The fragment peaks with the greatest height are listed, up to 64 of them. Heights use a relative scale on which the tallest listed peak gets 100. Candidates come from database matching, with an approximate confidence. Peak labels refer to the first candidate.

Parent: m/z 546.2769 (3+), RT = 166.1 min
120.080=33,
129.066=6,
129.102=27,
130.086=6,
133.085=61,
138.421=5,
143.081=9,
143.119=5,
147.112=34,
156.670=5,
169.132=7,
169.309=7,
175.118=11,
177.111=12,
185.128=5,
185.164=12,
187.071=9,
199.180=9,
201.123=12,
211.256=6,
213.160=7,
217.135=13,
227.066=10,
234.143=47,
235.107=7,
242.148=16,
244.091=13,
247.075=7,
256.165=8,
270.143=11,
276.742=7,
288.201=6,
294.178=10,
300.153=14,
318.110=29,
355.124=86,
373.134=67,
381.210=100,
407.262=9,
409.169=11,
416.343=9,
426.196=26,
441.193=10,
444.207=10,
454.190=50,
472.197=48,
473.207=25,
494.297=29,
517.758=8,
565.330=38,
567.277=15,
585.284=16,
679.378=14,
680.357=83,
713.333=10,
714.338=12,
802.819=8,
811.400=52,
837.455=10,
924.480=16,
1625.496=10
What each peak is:
147.112 → y1
234.143 → y2
381.210 → y3
494.297 → y4
565.330 → y5
680.357 → y6
811.400 → y7
924.480 → y8
373.134 → b3
472.197 → b4
585.284 → b5
129.102 → y1-H2O
130.086 → y1-NH3
227.066 → b2-H2O
355.124 → b3-H2O
454.190 → b4-H2O
567.277 → b5-H2O
444.207 → a4
185.128 → AI internal
185.164 → VI-CO internal
187.071 → N[+0.9840]A internal
213.160 → VI internal
235.107 → FS internal
242.148 → IQ internal
244.091 → DQ internal
247.075 → MN[+0.9840] internal
300.153 → N[+0.9840]AI internal
318.110 → MN[+0.9840]A internal
120.080 → imm F
Ranking:
- EDQVIQLMN[+0.9840]AIFSK, 0.99
PTMs: deamidation on N9; Theoretical neutral mass: 1635.8178 Da; Order not shown by the fragments: E1-Q3

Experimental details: The analysed material came from Homo sapiens. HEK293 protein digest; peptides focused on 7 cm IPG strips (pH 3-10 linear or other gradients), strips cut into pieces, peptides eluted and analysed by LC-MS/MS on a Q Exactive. Recorded for this sample: run type: fraction series; strain: HEK293; material: cells; dose: 1 mg peptide; fraction: 01. The protease here was trypsin. Frag. method: HCD.